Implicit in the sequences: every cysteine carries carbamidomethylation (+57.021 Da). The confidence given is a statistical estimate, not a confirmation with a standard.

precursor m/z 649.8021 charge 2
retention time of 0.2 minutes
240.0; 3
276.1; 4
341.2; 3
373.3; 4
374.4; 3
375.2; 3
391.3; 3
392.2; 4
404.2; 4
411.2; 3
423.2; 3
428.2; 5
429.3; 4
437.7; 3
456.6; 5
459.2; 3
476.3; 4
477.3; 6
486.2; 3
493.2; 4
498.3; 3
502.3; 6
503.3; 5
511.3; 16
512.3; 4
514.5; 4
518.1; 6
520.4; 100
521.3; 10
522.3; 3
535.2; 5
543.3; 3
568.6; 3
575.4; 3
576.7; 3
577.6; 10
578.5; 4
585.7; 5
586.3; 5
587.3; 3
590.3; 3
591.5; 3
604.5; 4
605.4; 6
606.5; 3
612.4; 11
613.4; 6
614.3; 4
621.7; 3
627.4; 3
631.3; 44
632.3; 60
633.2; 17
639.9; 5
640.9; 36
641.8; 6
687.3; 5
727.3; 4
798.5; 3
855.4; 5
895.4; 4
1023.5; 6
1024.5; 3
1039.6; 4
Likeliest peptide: GSDPSGADAHKEK
How sure: 99%
Mods: none; Monoisotopic mass: 1297.5899 Da; Mass error: -0.2 ppm; Intensity explained: 40%; Backbone bonds with an ion: 7 of 12; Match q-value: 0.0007; Protein: Erythrocyte membrane protein band 4.1-like 2 (Epb41l2, A0A0G2K162); Species: Rattus norvegicus; Order not fixed by the main ion series: G1-D3, P4-S5, A9-H10, E12-K13
Marked peaks:
y10++	520.4
precursor-H2O++	640.9
y10-H2O++	511.3
y5	612.4
b11	1023.5
b8	687.3
y8	855.4
y10	1039.6
y6	727.3
b10	895.4
y3	404.2
y2	276.1
y7	798.5
b11 M+1	1024.5

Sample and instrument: Organism(s): Rattus norvegicus. Sample conditions: strain: Brown Norway; material: retina. Protease: trypsin. Source instrument: LTQ Orbitrap Velos. Expect fragment mass errors of up to 0.5 m/z.